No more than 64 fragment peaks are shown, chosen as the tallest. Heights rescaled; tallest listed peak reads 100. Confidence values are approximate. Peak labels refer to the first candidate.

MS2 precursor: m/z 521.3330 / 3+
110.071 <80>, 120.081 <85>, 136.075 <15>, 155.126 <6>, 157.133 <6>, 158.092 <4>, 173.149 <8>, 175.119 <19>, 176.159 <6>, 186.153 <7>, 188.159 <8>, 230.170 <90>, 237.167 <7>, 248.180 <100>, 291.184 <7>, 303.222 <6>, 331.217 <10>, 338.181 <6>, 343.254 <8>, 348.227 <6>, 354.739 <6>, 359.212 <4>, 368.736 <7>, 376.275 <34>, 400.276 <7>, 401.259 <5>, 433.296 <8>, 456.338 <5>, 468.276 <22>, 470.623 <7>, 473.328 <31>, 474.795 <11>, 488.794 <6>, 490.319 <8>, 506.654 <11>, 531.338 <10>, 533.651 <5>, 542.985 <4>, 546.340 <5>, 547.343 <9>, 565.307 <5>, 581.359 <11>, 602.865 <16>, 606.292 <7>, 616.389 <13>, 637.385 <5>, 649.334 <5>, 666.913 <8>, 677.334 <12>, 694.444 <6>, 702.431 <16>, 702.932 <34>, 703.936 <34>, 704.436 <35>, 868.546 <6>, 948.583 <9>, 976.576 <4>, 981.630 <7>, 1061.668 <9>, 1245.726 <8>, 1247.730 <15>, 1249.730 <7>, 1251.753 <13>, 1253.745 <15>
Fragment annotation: 376.275 [y(1) +K(+229.16)] | 868.546 [y(5)] | 981.630 [y(6) +L] | 343.254 [b(1) +(+229.16)-L] | 581.359 [b(3) +TH] | 291.184 [b(3)++] | 694.444 [b(4) +L] | 110.071 [imm(H)] | 230.170 [tag ion]
Interpretation: (+229.16)-LTHLIEHLK(+229.16)
Conf.: 90%
Other candidates: none
Taxon: Mus musculus

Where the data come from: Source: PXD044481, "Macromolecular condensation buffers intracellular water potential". The sample was obtained from Mus musculus. Experimental condition: material: primary lung fibroblasts; tmt channels: control, hypoosmotic, hyperosmotic, low temperature, high temperature (duplicates) mixed in one run. The sample was digested using trypsin. Mass spectrometer: Q Exactive. Fragmentation method: HCD.